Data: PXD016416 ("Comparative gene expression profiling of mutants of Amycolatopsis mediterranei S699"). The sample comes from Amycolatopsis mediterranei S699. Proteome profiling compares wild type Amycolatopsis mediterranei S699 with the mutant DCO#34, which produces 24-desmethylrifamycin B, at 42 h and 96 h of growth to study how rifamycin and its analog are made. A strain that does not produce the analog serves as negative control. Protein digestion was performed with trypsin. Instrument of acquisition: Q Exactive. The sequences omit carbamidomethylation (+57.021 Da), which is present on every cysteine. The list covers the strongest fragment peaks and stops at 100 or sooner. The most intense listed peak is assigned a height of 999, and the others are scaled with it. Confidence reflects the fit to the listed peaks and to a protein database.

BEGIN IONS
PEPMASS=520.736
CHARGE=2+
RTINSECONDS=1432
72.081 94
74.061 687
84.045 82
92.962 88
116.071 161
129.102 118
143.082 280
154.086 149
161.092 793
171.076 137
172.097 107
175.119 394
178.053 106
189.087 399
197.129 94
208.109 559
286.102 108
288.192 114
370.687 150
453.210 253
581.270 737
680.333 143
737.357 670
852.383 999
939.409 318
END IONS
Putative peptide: TSDGVQYDR
Probability correct: 99%
Next best: none in contention
Mods: none
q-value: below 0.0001
From protein: Peptidase/hydrolase (RAM_25245, A0A9R0NZG3)
Observed mass: 1039.457 Da
Annotation: 175.119 y1; 453.210 y3; 581.270 y4; 680.333 y5; 737.357 y6; 852.383 y7; 939.409 y8; 189.087 b2; 171.076 b2-H2O; 286.102 b3-H2O; 74.061 a1; 161.092 a2; 72.081 imm(V); 84.045 imm(Q-NH3)